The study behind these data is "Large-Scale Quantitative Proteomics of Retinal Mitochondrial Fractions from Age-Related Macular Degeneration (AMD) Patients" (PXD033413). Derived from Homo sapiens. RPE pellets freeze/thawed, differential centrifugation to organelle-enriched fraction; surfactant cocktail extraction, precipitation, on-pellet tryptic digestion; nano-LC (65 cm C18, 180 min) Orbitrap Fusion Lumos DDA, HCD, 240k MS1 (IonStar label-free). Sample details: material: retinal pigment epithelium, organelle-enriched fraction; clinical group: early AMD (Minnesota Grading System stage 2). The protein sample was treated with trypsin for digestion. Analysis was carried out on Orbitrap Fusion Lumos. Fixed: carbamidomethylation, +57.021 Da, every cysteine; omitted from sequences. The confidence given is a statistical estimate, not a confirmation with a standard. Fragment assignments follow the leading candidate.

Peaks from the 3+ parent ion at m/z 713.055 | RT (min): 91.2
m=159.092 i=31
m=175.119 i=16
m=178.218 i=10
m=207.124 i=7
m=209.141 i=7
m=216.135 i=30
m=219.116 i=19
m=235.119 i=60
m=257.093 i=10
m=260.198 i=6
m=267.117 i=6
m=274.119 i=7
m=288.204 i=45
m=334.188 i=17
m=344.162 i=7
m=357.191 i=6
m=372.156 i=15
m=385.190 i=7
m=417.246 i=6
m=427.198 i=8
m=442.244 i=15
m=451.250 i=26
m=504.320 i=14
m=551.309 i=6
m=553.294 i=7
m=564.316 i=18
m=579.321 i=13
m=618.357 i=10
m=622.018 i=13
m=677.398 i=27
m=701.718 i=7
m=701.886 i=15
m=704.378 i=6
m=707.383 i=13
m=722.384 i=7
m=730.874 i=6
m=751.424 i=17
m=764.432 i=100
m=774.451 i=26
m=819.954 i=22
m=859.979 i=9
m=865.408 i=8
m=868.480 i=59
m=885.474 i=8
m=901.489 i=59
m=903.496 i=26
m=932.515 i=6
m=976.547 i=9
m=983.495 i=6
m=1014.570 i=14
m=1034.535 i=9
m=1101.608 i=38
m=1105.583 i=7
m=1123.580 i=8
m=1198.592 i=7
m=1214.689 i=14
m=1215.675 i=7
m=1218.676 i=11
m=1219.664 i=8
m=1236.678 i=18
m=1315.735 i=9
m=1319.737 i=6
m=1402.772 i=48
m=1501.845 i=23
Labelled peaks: 175.119 y1, 288.204 y2, 417.246 y3, 564.316 y4, 677.398 y5, 764.432 y6, 901.489 y7, 451.250 y7 2+, 1014.570 y8, 1101.608 y9, 551.309 y9 2+, 1214.689 y10, 1315.735 y11, 1402.772 y12, 701.886 y12 2+, 1501.845 y13, 751.424 y13 2+, 819.954 y14 2+, 868.480 y15 2+, 579.321 y15 3+, 622.018 y16 3+, 274.119 b2, 1123.580 b10, 1236.678 b11, 442.244 y7-H2O 2+, 859.979 y15-NH3 2+, 385.190 b3-NH3, 1105.583 b10-H2O, 553.294 b10-H2O 2+, 1218.676 b11-H2O, 1219.664 b11-NH3, 722.384 b13-NH3 2+, 707.383 prec-NH3 3+, 207.124 int PH-CO, 216.135 int SK, 235.119 int PH, 334.188 int PHV, 159.092 imm(W)
Proposed peptide: WSKPHVSTLSLHSLFELR
Probability correct: 99%
Mods: none
Molecular formula: C99H153N27O26
Calculated mass: 2136.1480 Da
Intensity explained: 77%
Backbone bonds with an ion: 16 of 17
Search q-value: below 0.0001
From protein: Electrogenic sodium bicarbonate cotransporter 4 (SLC4A5, Q9BY07)
Protein's organism: Homo sapiens
Residues the ladder does not order: W1-S2